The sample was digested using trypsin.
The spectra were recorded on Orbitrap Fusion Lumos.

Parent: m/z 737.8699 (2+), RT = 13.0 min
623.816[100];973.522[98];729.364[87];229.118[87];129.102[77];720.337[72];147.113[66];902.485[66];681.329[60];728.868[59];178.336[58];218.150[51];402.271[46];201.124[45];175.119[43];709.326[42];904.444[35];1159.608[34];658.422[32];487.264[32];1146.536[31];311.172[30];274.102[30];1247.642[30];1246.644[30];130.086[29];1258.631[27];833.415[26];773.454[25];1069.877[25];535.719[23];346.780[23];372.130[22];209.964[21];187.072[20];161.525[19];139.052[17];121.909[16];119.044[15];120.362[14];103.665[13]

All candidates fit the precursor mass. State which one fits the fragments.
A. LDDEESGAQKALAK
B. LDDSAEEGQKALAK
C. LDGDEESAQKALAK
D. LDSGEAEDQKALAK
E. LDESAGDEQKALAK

D

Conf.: 0.99
Ions assigned: y1-18 at 129.102 | y1-17 at 130.086 | y1 at 147.113 | internal-GE at 187.072 | a2 at 201.124 | y2 at 218.150 | b2 at 229.118 | internal-SGE at 274.102 | y4 at 402.271 | y9^2 at 487.264 | y12^2 at 623.816 | y6 at 658.422 | y13^2 at 681.329 | precursor-18^2 at 728.868 | precursor-17^2 at 729.364 | y7 at 773.454 | y8 at 902.485 | y9 at 973.522 | y11 at 1159.608 | y12 at 1246.644 | y12 M+1 at 1247.642